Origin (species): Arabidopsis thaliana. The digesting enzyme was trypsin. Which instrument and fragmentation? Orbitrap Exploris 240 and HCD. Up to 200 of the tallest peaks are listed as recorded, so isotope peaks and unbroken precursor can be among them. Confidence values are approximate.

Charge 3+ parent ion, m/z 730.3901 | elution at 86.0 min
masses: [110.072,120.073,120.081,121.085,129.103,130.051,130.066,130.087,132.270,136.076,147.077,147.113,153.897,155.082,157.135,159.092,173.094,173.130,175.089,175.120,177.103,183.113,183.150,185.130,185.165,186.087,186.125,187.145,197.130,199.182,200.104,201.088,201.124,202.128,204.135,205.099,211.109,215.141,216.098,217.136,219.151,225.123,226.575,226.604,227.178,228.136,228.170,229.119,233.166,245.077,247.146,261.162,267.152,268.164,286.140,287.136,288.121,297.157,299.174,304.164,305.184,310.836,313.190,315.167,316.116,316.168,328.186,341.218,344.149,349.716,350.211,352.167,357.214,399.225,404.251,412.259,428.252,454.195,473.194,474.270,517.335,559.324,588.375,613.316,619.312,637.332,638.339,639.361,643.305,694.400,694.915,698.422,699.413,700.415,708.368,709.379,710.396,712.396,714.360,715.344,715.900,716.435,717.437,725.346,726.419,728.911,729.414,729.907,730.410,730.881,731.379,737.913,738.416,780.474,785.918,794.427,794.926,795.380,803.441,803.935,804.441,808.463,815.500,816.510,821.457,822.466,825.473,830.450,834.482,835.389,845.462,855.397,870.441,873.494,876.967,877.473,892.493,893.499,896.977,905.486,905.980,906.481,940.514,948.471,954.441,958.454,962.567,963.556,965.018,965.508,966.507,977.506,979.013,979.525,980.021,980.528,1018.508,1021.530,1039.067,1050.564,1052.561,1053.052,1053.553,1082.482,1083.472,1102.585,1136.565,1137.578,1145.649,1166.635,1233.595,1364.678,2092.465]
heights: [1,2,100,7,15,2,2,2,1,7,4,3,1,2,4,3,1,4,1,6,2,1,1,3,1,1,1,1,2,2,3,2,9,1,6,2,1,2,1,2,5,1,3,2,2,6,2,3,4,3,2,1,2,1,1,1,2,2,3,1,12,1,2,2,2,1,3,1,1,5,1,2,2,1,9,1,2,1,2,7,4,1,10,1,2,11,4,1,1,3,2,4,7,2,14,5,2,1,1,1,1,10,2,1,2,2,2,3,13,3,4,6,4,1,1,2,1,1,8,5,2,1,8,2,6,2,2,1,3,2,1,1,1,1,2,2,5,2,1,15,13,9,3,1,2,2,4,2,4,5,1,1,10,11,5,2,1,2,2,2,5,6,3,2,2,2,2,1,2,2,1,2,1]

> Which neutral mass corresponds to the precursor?
The expression (m/z − 1.00728) × 3 evaluates to 2188.148 Da.

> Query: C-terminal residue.
Arginine (R)

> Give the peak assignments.
708.368 y6, 637.332 y5, 803.441 y7-H2O, 474.270 y4, 136.076 Imm-Y, 228.136 b2, 175.120 y1, 821.457 y7, 892.493 y8, 698.422 a7, 638.339 y5 isotope, 940.514 b9, 1136.565 y10, 297.157 b3-H2O, 1021.530 y9, 1364.678 y12, 315.167 b3, 428.252 b4, 822.466 y7 isotope, 804.441 y7-H2O isotope, 893.499 y8 isotope, 726.419 b7, 1137.578 y10 isotope, 808.463 b8-NH3, 304.164 y2, 287.136 y2-NH3, 211.109 b2-NH3, 316.168 b3 isotope

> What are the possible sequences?
INSILNAVDIDEALAYGLER (0.99)

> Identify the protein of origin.
ABC transporter B family member 28 (ABCB28, Q8LPQ6), residues 401 to 420; the same sequence is also encoded elsewhere (other genes: 3).

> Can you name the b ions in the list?
b2, b3, b4, b7 and b9.

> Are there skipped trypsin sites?
Missed cleavages: none.

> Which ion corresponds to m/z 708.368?
The signal at m/z 708.368 is annotated y6: the last 6 residues (AYGLER), charge 1+.